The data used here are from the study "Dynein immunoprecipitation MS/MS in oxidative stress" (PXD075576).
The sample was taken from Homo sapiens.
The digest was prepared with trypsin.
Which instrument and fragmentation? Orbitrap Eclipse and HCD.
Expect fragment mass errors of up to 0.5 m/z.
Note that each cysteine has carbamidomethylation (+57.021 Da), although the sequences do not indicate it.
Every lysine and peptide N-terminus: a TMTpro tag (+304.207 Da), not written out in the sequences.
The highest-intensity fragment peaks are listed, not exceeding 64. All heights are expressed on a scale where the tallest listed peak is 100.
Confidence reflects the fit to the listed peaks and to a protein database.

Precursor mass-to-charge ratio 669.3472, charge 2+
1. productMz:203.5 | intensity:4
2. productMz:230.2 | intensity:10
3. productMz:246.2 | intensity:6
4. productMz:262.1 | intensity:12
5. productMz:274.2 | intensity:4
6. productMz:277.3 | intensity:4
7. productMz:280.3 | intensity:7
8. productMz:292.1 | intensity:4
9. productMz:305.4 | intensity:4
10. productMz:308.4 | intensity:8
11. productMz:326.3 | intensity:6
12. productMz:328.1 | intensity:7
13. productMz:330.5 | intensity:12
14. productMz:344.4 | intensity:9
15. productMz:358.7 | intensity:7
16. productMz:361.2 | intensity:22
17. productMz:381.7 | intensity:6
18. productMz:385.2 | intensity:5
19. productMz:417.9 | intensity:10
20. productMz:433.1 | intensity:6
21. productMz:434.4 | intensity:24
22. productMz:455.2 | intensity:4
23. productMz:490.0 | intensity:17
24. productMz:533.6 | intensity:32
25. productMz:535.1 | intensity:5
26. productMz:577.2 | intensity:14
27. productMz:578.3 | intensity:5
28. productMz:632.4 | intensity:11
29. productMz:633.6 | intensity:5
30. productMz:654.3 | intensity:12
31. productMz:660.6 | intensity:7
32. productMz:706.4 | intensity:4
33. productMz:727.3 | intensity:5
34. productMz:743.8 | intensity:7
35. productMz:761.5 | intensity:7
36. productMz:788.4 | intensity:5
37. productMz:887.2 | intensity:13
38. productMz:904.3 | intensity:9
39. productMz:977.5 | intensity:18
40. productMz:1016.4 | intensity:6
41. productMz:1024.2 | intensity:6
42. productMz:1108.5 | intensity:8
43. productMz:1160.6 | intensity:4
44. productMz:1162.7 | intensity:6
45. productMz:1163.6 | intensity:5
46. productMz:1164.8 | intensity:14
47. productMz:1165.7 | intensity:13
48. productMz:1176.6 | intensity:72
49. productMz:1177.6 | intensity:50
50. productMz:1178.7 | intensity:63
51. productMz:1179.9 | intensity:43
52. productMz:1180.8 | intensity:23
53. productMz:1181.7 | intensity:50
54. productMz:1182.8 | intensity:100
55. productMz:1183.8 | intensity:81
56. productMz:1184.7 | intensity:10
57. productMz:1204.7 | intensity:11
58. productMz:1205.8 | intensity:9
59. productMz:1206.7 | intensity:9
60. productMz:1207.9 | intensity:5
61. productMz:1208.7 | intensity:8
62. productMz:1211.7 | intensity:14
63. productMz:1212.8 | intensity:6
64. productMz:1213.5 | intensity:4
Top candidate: EVVESEGER
Probability correct: 99%
Mass error: +0.2 ppm; Share of listed intensity explained: 13%; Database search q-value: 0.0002; Protein: SWI/SNF complex subunit SMARCC2 (SMARCC2, Q8TAQ2); Residues: 837-845; Organism: Homo sapiens; Residues the ladder does not order: S5-E6, G7-E8
Annotated peaks: y3 361.2, y5 577.2, y6 706.4, y8 904.3, b1 434.4, b3 632.4, b4 761.5, b6 977.5, b8 1163.6, y7-NH3 788.4, y5 iso1 578.3, b3 iso1 633.6